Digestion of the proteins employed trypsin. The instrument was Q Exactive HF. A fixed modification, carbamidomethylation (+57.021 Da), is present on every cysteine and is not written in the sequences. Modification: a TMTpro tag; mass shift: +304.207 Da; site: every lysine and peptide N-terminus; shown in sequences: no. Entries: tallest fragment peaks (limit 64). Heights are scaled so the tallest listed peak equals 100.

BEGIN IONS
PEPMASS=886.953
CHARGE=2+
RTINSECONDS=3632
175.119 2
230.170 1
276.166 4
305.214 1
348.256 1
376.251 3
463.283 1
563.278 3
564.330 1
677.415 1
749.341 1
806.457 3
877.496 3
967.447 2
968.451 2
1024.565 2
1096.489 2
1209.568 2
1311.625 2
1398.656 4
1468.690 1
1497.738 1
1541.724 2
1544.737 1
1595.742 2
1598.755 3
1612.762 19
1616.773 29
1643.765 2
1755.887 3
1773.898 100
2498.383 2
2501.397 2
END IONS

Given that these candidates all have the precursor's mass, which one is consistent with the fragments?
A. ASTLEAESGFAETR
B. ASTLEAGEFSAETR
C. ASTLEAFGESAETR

Candidate C: ASTLEAFGESAETR.

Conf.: 99%
Annotation: 175.119 is y1, 276.166 is y2, 563.278 is y5, 749.341 is y7, 967.447 is y9, 1096.489 is y10, 1209.568 is y11, 376.251 is b1, 463.283 is b2, 564.330 is b3, 677.415 is b4, 806.457 is b5, 877.496 is b6, 1024.565 is b7, 1497.738 is b12, 348.256 is a1, 305.214 is tag ion